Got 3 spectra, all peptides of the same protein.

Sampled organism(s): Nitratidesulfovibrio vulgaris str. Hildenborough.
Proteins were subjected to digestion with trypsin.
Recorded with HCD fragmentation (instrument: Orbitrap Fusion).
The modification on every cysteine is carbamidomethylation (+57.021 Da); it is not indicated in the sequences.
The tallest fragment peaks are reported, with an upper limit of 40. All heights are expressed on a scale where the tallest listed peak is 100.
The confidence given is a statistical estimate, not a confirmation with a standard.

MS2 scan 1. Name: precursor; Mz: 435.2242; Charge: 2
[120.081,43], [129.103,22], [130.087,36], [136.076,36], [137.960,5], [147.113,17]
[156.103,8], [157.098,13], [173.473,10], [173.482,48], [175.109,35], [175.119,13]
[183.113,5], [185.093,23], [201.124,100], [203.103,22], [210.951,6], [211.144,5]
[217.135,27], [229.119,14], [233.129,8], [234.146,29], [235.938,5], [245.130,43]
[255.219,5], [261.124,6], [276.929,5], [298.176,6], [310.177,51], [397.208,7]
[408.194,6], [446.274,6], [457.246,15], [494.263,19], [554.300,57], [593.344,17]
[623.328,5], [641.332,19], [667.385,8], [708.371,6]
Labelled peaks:
- a2, 201.124
- F immonium, 120.081
- internal-FP, 245.130
- Y immonium, 136.076
- y1-17, 130.087
- y2, 234.146
- internal-FP-28, 217.135
- y1-18, 129.103
- y4, 494.263
- y5, 641.332
- y1, 147.113
- b2, 229.119
- internal-PY-28, 233.129
- y3, 397.208
- internal-PY, 261.124
- internal-FPY, 408.194
Candidate: DIFPYSK, 99%

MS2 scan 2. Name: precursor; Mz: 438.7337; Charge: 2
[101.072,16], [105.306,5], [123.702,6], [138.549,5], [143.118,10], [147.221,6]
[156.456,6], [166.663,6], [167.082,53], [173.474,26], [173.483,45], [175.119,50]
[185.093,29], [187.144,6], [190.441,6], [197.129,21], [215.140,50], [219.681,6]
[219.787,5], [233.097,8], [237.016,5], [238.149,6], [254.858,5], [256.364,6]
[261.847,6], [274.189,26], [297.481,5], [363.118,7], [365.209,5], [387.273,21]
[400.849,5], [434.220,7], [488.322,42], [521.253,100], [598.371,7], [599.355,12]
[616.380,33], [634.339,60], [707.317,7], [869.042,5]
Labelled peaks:
- y1, 175.119
- y4, 488.322
- y5, 616.380
- y2, 274.189
- y3, 387.273
- Q immonium, 101.072
- y5-17, 599.355
- a2, 233.097
- y5-18, 598.371
- y6-18^2, 365.209
Candidate: EMQTLVR, 99%

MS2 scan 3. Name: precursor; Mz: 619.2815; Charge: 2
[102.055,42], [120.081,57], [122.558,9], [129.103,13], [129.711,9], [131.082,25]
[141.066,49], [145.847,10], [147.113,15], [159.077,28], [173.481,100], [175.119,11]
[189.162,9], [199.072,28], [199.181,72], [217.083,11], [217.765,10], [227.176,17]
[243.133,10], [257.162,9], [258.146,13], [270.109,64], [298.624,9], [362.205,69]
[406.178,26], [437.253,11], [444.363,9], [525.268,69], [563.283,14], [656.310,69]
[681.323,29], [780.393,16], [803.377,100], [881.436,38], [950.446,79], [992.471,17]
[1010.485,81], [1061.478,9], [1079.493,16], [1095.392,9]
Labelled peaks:
- y6, 803.377
- y7, 950.446
- y5, 656.310
- y4, 525.268
- y3, 362.205
- b3-18, 270.109
- F immonium, 120.081
- b2-18, 141.066
- E immonium, 102.055
- b2, 159.077
- internal-SE-18, 199.072
- a2, 131.082
- y8, 1079.493
- y1, 147.113
- y1-18, 129.103
- y2-17, 258.146
- internal-SE, 217.083
- y2-18, 257.162
- y8-18, 1061.478
Candidate: ASEFFMYSQK, 99%

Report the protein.
HMGL-like domain protein (DVU_0398, Q72F17).

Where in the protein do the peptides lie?
DIFPYSK (26-32), ASEFFMYSQK (92-101), EMQTLVR (437-443).

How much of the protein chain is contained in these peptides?
24 of 608 amino acid residues (4%).